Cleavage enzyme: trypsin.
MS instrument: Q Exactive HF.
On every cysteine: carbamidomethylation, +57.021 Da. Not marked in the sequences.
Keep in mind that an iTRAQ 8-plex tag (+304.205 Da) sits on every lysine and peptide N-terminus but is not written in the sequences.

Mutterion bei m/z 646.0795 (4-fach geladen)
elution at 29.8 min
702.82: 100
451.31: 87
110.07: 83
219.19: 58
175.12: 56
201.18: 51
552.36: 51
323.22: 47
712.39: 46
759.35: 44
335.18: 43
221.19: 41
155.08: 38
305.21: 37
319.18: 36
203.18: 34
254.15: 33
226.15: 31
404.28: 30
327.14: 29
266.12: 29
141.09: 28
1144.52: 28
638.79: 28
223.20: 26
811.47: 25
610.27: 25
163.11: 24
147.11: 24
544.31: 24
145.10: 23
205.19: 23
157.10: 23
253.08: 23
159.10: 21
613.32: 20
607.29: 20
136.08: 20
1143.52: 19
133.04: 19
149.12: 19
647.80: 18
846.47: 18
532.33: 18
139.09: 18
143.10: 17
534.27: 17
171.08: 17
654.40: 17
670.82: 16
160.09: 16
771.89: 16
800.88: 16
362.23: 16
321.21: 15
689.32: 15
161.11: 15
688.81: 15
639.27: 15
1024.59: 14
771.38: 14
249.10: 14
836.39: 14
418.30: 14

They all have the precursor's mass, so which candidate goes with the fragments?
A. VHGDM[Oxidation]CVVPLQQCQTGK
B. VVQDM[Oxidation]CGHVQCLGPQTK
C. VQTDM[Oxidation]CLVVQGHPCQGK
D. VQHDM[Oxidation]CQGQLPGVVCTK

Answer: D

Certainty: almost certain
Annotation: 451.31 (y1 +K) | 552.36 (y2 +T) | 712.39 (y3 +C) | 811.47 (y4 +V) | 404.28 (b1 +V) | 532.33 (b2 +Q) | 610.27 (b7 2+) | 638.79 (b8 2+ +G) | 702.82 (b9 2+ +Q) | 759.35 (b10 2+ +L) | 836.39 (b12 2+ +PG) | 254.15 (int PGV) | 110.07 (Imm-H) | 133.04 (Imm-C(cam)) | 305.21 (tag ion)